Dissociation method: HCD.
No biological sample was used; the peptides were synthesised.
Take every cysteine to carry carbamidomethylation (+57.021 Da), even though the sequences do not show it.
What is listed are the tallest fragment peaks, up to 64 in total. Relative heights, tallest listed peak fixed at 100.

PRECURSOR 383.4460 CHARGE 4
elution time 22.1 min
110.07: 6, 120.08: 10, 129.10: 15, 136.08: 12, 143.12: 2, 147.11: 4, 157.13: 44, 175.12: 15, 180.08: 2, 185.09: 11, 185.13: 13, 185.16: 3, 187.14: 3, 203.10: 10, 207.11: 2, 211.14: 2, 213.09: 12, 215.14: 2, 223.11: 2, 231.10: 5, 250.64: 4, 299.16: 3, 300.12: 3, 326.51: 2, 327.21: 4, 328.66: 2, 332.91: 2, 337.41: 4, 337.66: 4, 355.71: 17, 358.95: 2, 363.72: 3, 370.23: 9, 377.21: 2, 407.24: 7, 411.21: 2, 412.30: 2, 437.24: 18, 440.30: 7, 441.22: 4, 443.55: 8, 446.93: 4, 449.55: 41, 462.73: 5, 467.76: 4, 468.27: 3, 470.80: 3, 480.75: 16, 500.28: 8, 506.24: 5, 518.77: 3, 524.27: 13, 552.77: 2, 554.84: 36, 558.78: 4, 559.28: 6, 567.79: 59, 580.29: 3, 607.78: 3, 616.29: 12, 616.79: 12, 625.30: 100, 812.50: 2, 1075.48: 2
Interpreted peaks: y1 = 175.12 | y3 = 441.22 | y4^2 = 299.16 | y5^2 = 355.71 | y6^2 = 437.24 | y7^2 = 480.75 | y8^2 = 524.27 | y9^2 = 567.79 | y10^2 = 625.30 | y11^3 = 449.55 | y11^4 = 337.41 | b2 = 185.13 | y4-NH3 = 580.29 | y9-H2O^2 = 558.78 | y9-NH3^2 = 559.28 | y10-H2O^2 = 616.29 | y10-NH3^2 = 616.79 | a2 = 157.13 | int(PD-CO) = 185.09 | int(LP) = 211.14 | int(PD) = 213.09 | int(PDS) = 300.12 | imm. H = 110.07 | imm. Y = 136.08 | y11^4+i = 337.66
Assignment: ALPDSSSYIRHER
Confidence in the match: very strong, 99%
Molecular formula: C65H103N21O22 | Error: -2.5 ppm | Matched intensity: 69% | Cleavages seen: 10 of 12 | Precursor neutral mass: 1529.755 Da | Order not fixed by the main ion series: A1-L2, H11-E12